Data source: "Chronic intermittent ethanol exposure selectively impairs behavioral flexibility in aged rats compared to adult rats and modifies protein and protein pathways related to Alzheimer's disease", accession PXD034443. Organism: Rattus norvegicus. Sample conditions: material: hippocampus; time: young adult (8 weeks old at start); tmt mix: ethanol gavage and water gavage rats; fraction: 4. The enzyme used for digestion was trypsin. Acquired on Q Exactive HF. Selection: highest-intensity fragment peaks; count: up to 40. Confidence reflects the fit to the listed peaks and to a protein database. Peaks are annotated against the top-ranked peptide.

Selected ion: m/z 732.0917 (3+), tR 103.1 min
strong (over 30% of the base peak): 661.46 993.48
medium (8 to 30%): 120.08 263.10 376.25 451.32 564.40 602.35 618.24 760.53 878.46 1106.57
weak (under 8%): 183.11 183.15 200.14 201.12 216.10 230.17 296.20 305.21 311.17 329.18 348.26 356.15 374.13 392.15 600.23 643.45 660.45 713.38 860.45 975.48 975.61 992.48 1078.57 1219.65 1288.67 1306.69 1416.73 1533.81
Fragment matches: y3 = 661.46 | b6 = 993.48 | b7 = 1106.57 | y1 = 451.32 | b1 = 376.25 | b3 = 602.35 | imm F = 120.08 | b5 = 878.46 | internal FD = 263.10 | y2 = 564.40 | internal PEEFD = 618.24 | y4 = 760.53 | b8 = 1219.65 | internal SQ = 216.10 | b9-H2O = 1288.67 | b9 = 1306.69 | internal EFD = 392.15 | b6-H2O = 975.48 | y6 = 975.61 | b4-H2O = 713.38 | internal LS = 201.12 | intact tag = 305.21 | internal EFD-H2O = 374.13 | a1 = 348.26 | b11 = 1533.81 | a7 = 1078.57 | internal PEE = 356.15 | b10-H2O = 1416.73 | y3-H2O = 643.45 | internal LSQ = 329.18 | internal LS-H2O = 183.11 | b5-H2O = 860.45 | internal LSQ-H2O = 311.17
Rank 1: (tmtpro)-APEEFDLLSQVPLK(tmtpro) (0.99)
PTMs: a TMTpro tag on the N-terminus and a TMTpro tag on K14
Monoisotopic mass: 2193.2542 Da
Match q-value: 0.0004
Source protein: Trimethyllysine dioxygenase, mitochondrial (Tmlhe, Q91ZW6)
Location: 285-298
Species: Rattus norvegicus